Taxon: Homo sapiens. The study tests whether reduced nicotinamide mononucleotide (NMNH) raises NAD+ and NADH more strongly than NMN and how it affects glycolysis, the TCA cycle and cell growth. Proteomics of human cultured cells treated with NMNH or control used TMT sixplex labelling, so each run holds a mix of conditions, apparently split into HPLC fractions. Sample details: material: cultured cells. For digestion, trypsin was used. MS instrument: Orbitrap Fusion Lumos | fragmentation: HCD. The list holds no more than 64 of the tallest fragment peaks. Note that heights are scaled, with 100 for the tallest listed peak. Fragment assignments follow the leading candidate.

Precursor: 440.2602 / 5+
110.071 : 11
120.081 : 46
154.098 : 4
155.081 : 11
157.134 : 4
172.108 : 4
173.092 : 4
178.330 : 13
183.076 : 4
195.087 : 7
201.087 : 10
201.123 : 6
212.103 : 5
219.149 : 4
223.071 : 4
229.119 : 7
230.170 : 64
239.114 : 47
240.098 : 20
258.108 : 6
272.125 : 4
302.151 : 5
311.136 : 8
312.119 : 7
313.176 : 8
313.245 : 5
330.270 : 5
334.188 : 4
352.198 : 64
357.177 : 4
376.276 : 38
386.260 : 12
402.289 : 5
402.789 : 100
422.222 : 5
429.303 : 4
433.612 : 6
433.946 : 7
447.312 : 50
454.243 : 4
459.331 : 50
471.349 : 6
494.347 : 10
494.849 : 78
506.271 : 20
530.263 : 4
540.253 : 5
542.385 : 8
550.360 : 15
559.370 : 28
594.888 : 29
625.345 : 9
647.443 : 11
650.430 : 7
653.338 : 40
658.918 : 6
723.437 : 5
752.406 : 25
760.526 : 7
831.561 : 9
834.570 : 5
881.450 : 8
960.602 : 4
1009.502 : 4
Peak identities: 110.07 immonium H; 120.08 immonium F; 155.08 internal PG; 173.09 internal AE-CO; 183.08 internal AE-H2O; 201.09 internal AE; 201.12 internal VE-CO; 229.12 internal VE; 230.17 whole tag; 239.11 b2; 240.10 internal EQ-H2O; 258.11 internal EQ; 272.13 internal AEA; 302.15 internal PGF; 334.19 b3-H2O; 352.20 b3; 357.18 internal VEQ; 376.28 y1; 402.79 y3++; 429.30 y2-H2O; 447.31 y2; 459.33 y4++; 471.35 internal LK[TMT6plex]; 494.85 y5++; 506.27 b5; 530.26 internal PGFVE; 542.39 internal ALK[TMT6plex]; 550.36 y6-H2O++; 559.37 y6++; 594.89 y7++; 625.35 a6; 653.34 b6; 658.92 y8++; 723.44 y9++; 752.41 b7; 881.45 b8; 1009.50 b9
Possible sequences:
1. THLPGFVEQAEALK[TMT6plex]AK[TMT6plex] | 0.99
Formula: C95[13C]8H167N23[15N]2O27 | Precursor mass error: -1.2 ppm | Explained intensity: 83% | Cleavages seen: 13 of 15 | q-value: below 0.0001 | Protein match: Peroxiredoxin-5, mitochondrial (PRDX5, P30044) | Organism: Homo sapiens